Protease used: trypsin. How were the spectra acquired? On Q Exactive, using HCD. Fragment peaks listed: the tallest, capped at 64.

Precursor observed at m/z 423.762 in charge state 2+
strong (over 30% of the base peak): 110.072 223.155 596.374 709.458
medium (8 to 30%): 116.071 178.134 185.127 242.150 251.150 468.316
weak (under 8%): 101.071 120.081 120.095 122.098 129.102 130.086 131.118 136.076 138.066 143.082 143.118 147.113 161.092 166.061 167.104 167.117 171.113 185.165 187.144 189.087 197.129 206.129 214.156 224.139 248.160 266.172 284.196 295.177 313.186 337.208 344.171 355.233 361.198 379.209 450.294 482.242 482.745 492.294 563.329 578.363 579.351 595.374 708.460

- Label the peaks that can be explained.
  185.13  y1
284.20  y2
355.23  y3
468.32  y4
596.37  y5
709.46  y6
251.15  b2
379.21  b3
492.29  b4
563.33  b5
167.12  y1-H2O
579.35  y5-NH3
361.20  b3-H2O
223.16  a2
143.12  internal-AV-CO
171.11  internal-AV
214.16  internal-LQ-CO
242.15  internal-LQ
313.19  internal-QLA
101.07  imm. Q
110.07  imm. H

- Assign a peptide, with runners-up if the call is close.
  1. HLQLAVR(+10) (almost certain)